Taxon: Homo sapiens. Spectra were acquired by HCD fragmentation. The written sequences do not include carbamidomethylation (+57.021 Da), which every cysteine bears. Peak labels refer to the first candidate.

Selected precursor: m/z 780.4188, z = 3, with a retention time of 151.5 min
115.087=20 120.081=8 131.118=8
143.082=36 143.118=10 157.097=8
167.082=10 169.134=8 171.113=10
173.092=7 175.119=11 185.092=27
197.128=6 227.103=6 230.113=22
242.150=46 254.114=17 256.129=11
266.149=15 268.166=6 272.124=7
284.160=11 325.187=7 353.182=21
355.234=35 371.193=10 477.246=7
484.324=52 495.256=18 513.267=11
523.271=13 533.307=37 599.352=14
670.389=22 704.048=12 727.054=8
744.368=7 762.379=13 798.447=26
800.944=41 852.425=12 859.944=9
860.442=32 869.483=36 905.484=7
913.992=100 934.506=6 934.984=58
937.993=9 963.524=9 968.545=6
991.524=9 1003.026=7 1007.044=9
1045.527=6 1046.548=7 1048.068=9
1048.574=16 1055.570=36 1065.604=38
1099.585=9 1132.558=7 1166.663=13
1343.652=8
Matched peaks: y_1 at 175.12 | y_4 at 484.32 | y_5 at 599.35 | y_6 at 670.39 | y_7 at 798.45 | y_8 at 869.48 | y_9 at 968.55 | y_10 at 1065.60 | y_10^2 at 533.31 | y_11 at 1166.66 | y_15^2 at 800.94 | y_17^2 at 913.99 | y_18^2 at 963.52 | y_19^2 at 1007.04 | y_20^2 at 1055.57 | y_20^3 at 704.05 | b_2 at 143.08 | b_3 at 230.11 | b_6 at 513.27 | y_10-17 at 1048.57 | y_17-17^2 at 905.48 | b_6-18 at 495.26 | a_2 at 115.09 | int(VA-28) at 143.12 | int(SP-28) at 157.10 | int(SP-18) at 167.08 | int(VP-28) at 169.13 | int(VA) at 171.11 | int(SP) at 185.09 | int(VP) at 197.13 | int(PE) at 227.10 | int(SPS-18) at 254.11 | int(ASP) at 256.13 | int(PSV-18) at 266.15 | int(PVA) at 268.17 | int(SPS) at 272.12 | int(PSV) at 284.16 | int(SPSV) at 371.19
Rank 1: AASPSVPEPHSLTPVAQADPLVR - 99%
Chemical formula: C103H167N29O33; Calculated monoisotopic mass: 2338.2281 Da; Cleavages seen: 15 of 22; From protein: Caprin-1 (CAPRIN1, Q14444); Species: Homo sapiens; Order not fixed by the main ion series: P7-E8, P9-L12, P20-V22